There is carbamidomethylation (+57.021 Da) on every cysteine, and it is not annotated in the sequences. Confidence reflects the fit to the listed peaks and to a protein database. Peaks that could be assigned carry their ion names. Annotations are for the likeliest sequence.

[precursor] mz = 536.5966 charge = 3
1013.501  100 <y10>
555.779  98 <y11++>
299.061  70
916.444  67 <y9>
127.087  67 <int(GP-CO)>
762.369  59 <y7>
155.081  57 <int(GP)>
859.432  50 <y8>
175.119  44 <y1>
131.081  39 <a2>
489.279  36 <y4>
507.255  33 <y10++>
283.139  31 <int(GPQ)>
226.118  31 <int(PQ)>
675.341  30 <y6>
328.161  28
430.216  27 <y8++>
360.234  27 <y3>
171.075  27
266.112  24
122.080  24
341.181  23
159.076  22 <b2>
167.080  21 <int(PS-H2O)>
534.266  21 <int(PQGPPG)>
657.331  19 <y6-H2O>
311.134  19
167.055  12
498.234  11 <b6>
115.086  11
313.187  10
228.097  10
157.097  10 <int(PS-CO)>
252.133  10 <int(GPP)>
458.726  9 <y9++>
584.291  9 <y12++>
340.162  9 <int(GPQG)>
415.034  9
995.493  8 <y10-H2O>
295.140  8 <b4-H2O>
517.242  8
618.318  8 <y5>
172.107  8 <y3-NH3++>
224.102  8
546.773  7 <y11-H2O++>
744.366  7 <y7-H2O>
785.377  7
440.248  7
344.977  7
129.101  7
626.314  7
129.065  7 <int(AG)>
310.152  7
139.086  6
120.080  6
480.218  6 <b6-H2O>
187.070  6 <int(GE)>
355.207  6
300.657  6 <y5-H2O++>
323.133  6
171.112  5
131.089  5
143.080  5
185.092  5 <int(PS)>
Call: SAGPQGPPGPSGEEGKR
How sure: firm
Other contenders: none close
Molecular formula: C66H106N22O25; Precursor mass error: -1.2 ppm; Precursor neutral mass: 1606.768 Da; Residues the ladder does not order: S1-A2, G3-Q5, G15-K16

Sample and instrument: Sample conditions: organism: Homo sapiens; material: skin, hip; extract: insoluble ECM fraction (CNBr digest). The digest was prepared with trypsin. MS used: LTQ Orbitrap Velos.